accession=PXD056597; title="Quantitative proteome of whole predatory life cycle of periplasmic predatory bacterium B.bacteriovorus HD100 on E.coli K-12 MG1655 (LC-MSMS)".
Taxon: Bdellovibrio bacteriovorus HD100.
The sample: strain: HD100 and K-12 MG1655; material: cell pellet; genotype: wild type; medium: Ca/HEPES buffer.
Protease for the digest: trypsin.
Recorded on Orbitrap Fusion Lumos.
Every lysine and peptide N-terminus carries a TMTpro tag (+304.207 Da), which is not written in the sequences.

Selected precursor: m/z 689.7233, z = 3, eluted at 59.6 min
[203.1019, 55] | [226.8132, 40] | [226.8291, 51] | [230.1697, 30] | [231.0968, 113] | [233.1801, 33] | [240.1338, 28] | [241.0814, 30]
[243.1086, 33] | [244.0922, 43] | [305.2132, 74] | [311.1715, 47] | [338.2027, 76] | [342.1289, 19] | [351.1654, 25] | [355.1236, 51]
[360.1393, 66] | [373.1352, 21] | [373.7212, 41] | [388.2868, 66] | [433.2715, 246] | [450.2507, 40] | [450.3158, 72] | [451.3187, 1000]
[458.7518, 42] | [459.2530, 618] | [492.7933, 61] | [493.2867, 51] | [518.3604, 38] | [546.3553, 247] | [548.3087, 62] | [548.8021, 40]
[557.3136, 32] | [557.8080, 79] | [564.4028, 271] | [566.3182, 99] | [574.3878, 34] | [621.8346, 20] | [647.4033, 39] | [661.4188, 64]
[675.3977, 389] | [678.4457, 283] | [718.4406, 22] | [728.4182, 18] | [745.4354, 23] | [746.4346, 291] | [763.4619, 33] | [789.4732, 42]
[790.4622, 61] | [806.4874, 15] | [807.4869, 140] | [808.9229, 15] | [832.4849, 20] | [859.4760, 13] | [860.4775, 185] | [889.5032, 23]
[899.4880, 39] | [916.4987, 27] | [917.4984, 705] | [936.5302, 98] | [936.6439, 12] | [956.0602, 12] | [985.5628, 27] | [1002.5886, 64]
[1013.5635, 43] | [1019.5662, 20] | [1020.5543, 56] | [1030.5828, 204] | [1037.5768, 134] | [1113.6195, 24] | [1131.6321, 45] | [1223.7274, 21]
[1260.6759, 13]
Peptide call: QIEANGITEENIK, 99%
Chemical formula: C77[13C]14H153N19[15N]4O30
Explained intensity: 73%
Backbone bonds with an ion: 12 of 12
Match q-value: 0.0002
Observed mass: 2066.148 Da
Fragment annotation:
* 203.1019 = internal TE-CO
* 231.0968 = internal TE
* 243.1086 = internal ANG
* 244.0922 = internal EN
* 305.2132 = cleaved tag
* 342.1289 = internal TEE-H2O
* 355.1236 = internal EEN-H2O
* 360.1393 = internal TEE
* 373.1352 = internal EEN
* 433.2715 = b1
* 451.3187 = y1
* 518.3604 = a2
* 546.3553 = b2
* 564.4028 = y2
* 647.4033 = a3
* 661.4188 = y3-NH3
* 675.3977 = b3
* 678.4457 = y3
* 718.4406 = a4
* 728.4182 = b4-H2O
* 746.4346 = b4
* 789.4732 = y4-H2O
* 790.4622 = y4-NH3
* 807.4869 = y4
* 832.4849 = a5
* 860.4775 = b5
* 889.5032 = a6
* 899.4880 = b6-H2O
* 917.4984 = b6
* 936.5302 = y5
* 1002.5886 = a7
* 1013.5635 = b7-NH3
* 1019.5662 = y6-H2O
* 1020.5543 = y6-NH3
* 1030.5828 = b7
* 1037.5768 = y6
* 1113.6195 = b8-H2O
* 1131.6321 = b8
* 1260.6759 = b9